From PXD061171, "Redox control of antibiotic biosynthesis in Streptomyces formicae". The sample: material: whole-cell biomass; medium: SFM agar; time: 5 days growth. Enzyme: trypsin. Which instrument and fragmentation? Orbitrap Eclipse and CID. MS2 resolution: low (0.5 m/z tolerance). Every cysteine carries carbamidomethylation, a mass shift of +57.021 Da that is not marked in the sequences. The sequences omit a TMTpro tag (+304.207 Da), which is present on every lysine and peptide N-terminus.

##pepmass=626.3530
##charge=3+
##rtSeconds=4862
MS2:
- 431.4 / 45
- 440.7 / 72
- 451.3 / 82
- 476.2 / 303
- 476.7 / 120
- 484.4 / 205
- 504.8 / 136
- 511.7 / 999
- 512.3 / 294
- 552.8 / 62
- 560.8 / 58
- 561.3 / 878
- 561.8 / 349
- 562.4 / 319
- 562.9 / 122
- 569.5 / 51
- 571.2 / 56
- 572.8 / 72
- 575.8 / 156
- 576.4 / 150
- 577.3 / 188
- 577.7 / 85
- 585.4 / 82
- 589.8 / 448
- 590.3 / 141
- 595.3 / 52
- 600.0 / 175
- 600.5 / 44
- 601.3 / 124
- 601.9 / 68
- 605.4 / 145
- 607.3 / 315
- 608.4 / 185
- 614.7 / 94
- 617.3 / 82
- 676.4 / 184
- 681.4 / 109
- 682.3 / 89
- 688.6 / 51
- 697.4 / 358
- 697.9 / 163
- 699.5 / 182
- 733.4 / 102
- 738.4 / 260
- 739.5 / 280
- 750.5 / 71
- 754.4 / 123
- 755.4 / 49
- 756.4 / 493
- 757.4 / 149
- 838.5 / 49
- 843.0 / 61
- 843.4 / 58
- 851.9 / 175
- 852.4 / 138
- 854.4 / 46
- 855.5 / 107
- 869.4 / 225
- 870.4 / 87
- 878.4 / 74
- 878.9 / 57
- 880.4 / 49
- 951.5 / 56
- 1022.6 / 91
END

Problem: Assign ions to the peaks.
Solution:
484.4 y4
511.7 b7++
561.3 b8++
585.4 y5
589.8 b9++
681.4 y6-H2O
697.4 b11++
699.5 y6
739.5 a4 or y7-NH3
756.4 y7
757.4 y7 13C
843.0 b14-H2O++
851.9 b14++
855.5 y8
880.4 b5
951.5 b6
1022.6 b7

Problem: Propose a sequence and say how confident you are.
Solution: YDSPLAAVGNTPLVR 99%